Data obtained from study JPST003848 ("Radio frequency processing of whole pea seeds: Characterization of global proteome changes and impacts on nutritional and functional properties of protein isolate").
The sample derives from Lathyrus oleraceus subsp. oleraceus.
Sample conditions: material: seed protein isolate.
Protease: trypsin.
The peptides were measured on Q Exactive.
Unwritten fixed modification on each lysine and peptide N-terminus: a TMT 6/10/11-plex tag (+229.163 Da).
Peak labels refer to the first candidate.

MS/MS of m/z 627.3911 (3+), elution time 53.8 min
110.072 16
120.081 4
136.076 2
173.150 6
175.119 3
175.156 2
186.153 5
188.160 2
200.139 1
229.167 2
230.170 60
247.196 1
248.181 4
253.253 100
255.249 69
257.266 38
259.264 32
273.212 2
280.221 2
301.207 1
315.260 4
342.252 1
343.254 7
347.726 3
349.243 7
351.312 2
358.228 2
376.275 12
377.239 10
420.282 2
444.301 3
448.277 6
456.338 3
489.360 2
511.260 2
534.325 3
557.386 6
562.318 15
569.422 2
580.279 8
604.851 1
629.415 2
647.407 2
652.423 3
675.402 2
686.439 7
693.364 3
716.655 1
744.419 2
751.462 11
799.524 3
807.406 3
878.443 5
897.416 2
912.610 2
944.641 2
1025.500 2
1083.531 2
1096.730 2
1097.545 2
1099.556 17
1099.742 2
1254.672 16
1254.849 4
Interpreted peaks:
376.275 y1 +K
489.360 y2 +I
652.423 y3 +Y
343.254 b1 +L
444.301 b2 +T
557.386 b3 +L
347.726 b4(2+) +H
751.462 b5 +G
315.260 a1
110.072 imm(H)
136.076 imm(Y)
230.170 whole tag
Putative IDs:
- LTLHGLVQHYIK (90%)
Modifications: only the fixed ones; Chemical formula: C83[13C]8H148N20[15N]2O20; Theoretical neutral mass: 1879.1449 Da; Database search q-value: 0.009